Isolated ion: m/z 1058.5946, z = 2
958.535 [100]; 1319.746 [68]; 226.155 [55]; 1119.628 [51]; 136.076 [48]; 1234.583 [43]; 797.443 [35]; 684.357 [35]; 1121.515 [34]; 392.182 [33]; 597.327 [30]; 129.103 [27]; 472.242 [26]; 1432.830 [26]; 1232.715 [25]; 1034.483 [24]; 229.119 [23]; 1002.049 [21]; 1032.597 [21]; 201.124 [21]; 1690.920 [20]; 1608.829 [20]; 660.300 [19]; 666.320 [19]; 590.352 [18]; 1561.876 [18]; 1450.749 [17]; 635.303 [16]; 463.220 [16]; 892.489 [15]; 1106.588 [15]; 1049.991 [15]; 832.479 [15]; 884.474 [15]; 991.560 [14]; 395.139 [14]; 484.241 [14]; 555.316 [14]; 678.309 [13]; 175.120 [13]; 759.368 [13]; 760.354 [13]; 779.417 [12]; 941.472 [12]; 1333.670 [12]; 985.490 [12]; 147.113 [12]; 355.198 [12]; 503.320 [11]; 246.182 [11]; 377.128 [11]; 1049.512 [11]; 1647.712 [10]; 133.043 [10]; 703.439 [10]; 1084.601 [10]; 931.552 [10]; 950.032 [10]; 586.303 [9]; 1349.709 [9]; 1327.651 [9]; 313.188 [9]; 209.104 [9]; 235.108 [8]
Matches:
1. ISPKEEISLSTVELSGTVVK (confidence 99%)
Mods: none
Molecular formula: C93H162N22O33
Calculated monoisotopic mass: 2115.1675 Da
Error: +3.4 ppm
Share of listed intensity explained: 56%
Cleavages seen: 16 of 19
Protein match: Pleckstrin-2 (PLEK2, Q9NYT0)
Location: 231-250
Precursor neutral mass: 2115.175 Da
Order taken from the database: P3-K4, G16-V18
Peak identities:
y18^2 958.535
y13 1319.746
int PK 226.155
y11 1119.628
b7 797.443
b6 684.357
int PKEEI 597.327
y1-H2O 129.103
y14 1432.830
y12 1232.715
int VE 229.119
y19^2 1002.049
y10 1032.597
b2 201.124
y16 1690.920
y6 590.352
y15 1561.876
y8 832.479
b8 884.474
int PKEE 484.241
b5 555.316
y1 147.113
int PKE 355.198
y5 503.320
y2 246.182
y7 703.439
b10 1084.601
y9 931.552
int SPK 313.188

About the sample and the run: Biological source: Homo sapiens. Conditions of this sample: material: bladder tissue; method: LC-MS/MS, Q Exactive HF. Peptides were produced with trypsin as the protease. The spectra were recorded with HCD fragmentation.